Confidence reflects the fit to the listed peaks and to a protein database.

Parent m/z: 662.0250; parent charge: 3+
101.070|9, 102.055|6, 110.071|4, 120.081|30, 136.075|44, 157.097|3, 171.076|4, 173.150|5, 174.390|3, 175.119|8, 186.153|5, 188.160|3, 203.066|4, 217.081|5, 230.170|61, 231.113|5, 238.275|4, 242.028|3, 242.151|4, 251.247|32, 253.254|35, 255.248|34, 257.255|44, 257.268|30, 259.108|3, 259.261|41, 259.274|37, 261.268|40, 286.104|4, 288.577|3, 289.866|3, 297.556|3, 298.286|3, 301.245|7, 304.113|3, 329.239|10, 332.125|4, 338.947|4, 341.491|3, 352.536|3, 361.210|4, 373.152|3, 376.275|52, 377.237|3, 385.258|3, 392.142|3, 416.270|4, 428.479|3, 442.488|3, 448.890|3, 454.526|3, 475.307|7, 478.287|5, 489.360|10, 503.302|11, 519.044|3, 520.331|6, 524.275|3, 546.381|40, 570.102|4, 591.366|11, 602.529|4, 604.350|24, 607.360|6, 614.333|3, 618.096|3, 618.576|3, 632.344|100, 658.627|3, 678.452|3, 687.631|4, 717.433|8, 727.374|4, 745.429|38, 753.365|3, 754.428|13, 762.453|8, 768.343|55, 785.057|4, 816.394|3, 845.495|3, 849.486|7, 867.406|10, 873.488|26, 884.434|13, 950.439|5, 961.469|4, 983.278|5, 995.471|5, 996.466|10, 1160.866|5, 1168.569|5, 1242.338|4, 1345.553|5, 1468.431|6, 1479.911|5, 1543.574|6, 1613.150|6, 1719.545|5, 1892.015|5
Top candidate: [TMT6plex]-VSSELQFDSTDGIK[TMT6plex]
Probability: 99%
Alternative assignments: n/a
PTMs: a TMT 6/10/11-plex tag on the N-terminus and a TMT 6/10/11-plex tag on K14
Chemical formula: C81[13C]8H144N18[15N]2O30
Monoisotopic mass: 1983.0566 Da
Mass error: -1.7 ppm
Matched intensity: 40%
Cleavages seen: 11 of 13
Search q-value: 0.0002
Precursor neutral mass: 1983.053 Da
Residues whose order the peaks leave open: F7-D8, T10-D11
Annotated peaks: 101.07 [imm. Q], 102.06 [imm. E], 120.08 [imm. F], 230.17 [cleaved tag], 286.10 [int(SSE-H2O)], 301.25 [a1], 304.11 [int(SSE)], 329.24 [b1], 376.28 [y1], 416.27 [b2], 475.31 [a3], 489.36 [y2], 503.30 [b3], 546.38 [y3], 604.35 [a4], 614.33 [b4-H2O], 632.34 [b4], 717.43 [a5], 745.43 [b5], 762.45 [y5], 845.50 [a6], 849.49 [y6], 873.49 [b6]

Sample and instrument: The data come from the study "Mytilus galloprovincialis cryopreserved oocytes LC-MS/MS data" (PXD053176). Organism: Mytilus galloprovincialis. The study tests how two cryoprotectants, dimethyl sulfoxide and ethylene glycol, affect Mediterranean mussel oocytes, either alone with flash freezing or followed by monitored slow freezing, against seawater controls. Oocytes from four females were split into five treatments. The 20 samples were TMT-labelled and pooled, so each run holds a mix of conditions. Sample details: material: oocytes; multiplexed conditions: seawater control, DMSO 1.5 M, ethylene glycol 1.5 M, each cryoprotectant with flash freezing or monitored slow freezing; fraction: 3. The digesting enzyme was trypsin. The mass spectrometer was LTQ Orbitrap Elite.